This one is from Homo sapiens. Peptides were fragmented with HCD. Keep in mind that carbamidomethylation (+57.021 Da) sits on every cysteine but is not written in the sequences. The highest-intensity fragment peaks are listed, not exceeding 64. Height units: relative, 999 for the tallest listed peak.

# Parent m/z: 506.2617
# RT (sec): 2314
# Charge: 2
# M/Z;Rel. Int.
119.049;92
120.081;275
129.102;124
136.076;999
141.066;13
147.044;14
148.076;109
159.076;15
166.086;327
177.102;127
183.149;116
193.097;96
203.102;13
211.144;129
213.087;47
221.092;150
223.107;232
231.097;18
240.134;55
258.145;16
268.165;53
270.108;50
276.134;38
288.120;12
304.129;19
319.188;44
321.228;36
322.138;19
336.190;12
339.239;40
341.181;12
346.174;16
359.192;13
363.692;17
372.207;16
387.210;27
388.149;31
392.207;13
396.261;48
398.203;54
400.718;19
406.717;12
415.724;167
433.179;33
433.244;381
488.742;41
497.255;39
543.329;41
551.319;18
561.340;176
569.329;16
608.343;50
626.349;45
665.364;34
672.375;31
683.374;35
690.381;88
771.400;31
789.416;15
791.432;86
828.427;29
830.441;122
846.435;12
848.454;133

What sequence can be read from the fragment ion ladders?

The neutral mass calculated from the precursor m/z 506.2617 and charge 2+ is 1010.509 Da.

y ladder as read from the C-terminus, with water plus a proton (19.018) as the base:
y1 166.086: +147.068 = F
y2 223.107: +57.021 = G
y3 336.190: +113.083 = L/I
y4 433.244: +97.054 = P
y5 561.340: +128.096 = K
y6 690.381: +129.041 = E
y7 791.432: +101.051 = T
y8 848.454: +57.022 = G
Remainder from the last y ion to MH+: 163.06 = Y

With a proton (1.007) as the starting point, the b ladder from the N-terminus reads:
b2 221.092: +220.085 = a gap that may be G + Y (this step gives no order)
b3 322.138: +101.046 = T
b? 789.416: +467.278 = a gap, not read here
b? 846.435: +57.019 = G
Remainder from the last b ion to MH+ minus water: 147.07 = F

Matched to YGTEKPLGF, 1010.507 Da calc. Caveat: nothing in these steps tells L from I.

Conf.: firm, 99%
Fragment assignments: y1 (166.09), y2 (223.11), y3 (336.19), y4 (433.24), y5 (561.34), y6 (690.38), y7 (791.43), y8 (848.45), b2 (221.09), b3 (322.14), b7 (789.42), b8 (846.44), y1-H2O (148.08), y6-H2O (672.38), y7-H2O 2+ (387.21), y8-H2O (830.44), y8-H2O 2+ (415.72), b3-H2O (304.13), b7-H2O (771.40), b8-H2O (828.43), a2 (193.10), parent-H2O 2+ (497.26), internal GT-H2O (141.07), internal GT (159.08), internal PL-CO (183.15), internal TE-CO (203.10), internal PL (211.14), internal TE-H2O (213.09), internal TE (231.10), internal EK-H2O (240.13), internal EK (258.15), internal PLG (268.17), internal GTE-H2O (270.11), internal GTE (288.12), internal KPL (339.24), internal TEK-H2O (341.18), internal TEK (359.19), internal KPLG (396.26), F immonium (120.08), Y immonium (136.08)